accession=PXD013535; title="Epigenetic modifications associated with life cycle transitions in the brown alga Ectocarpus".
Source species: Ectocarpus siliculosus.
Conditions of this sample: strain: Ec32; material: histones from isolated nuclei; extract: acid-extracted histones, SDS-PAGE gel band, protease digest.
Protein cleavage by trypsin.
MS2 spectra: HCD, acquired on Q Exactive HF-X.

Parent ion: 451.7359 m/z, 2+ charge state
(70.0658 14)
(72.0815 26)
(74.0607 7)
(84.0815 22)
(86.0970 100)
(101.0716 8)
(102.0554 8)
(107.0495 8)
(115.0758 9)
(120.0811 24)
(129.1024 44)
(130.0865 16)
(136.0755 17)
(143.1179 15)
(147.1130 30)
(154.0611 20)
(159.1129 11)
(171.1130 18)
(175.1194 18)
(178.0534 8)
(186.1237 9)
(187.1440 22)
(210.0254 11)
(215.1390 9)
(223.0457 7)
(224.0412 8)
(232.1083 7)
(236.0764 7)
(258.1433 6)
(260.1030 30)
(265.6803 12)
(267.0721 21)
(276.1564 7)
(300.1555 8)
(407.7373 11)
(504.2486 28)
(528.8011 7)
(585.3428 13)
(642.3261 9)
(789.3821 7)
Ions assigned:
mz,ion
70.0658,immonium P
72.0815,immonium V
84.0815,immonium K-NH3
86.0970,immonium L/I
102.0554,immonium E
129.1024,y1-H2O+
130.0865,y1-NH3+
143.1179,a2+
147.1130,y1+
171.1130,b2+
258.1433,y2-H2O+
276.1564,y2+
300.1555,b3+
504.2486,y4+
789.3821,y7+
What it could be:
1) LGEVPMEK [0.99]
Formula: C39H67N9O13S
Bond coverage: 6 of 7
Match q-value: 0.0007
Protein: acetyl-CoA C-acyltransferase (ACAT3, D7G3H4)
Stretches of unproven order: P5-M6